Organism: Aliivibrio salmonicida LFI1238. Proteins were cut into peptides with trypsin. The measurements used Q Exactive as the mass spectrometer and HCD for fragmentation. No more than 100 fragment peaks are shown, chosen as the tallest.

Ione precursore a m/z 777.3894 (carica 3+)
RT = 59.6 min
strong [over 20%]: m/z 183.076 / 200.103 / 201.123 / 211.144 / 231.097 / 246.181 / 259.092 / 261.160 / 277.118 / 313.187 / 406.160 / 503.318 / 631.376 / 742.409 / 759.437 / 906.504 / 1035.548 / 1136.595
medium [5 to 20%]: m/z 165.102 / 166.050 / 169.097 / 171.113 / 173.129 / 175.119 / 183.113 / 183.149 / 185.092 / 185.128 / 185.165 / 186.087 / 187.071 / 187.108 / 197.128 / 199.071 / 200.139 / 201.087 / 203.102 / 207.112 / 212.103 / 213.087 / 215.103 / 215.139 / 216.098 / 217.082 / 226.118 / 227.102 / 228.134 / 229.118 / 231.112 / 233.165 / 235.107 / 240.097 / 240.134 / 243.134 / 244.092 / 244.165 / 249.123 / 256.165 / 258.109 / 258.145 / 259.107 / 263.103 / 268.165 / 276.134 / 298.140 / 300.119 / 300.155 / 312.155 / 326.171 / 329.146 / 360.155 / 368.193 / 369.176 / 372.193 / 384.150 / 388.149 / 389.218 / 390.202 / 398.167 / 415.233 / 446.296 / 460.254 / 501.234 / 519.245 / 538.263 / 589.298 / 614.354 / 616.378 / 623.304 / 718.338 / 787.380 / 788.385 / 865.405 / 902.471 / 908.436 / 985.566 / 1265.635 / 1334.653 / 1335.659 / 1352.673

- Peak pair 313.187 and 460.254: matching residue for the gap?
  The match is phenylalanine (F): gap 147.067, residue mass 147.068.

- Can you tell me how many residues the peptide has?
  It contains 20 residues.

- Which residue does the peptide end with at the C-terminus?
  Lysine, K.

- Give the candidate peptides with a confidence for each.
  AQLFEEFLSETEFQQGSIVK (confidence 99%)

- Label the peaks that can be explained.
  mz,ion
183.076,b2-17
200.103,b2
215.139,y4-17^2
240.134,int(GSI-18)
246.181,y2
258.145,int(GSI)
313.187,b3
372.193,int(LFE-18)
388.149,int(FEE-18)
389.218,int(QLF)
390.202,int(LFE)
406.160,int(FEE)
446.296,y4
460.254,b4
503.318,y5
519.245,int(LFEE)
589.298,b5
614.354,y6-17
631.376,y6
718.338,b6
742.409,y7-17
759.437,y7
865.405,b7
906.504,y8
1035.548,y9
1136.595,y10
1265.635,y11
1334.653,y12-18
1335.659,y12-18 13C
1352.673,y12

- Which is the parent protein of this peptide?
  30S ribosomal protein S1 (rpsA, B6EIY0), residues 6 to 25.

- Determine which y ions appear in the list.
  y2, y4, y5, y6, y7, y8, y9, y10, y11 and y12.

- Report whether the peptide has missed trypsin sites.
  No missed sites.

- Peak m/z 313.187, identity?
  m/z 313.187, ion b3, the first 3 residues (AQL), charge 1+.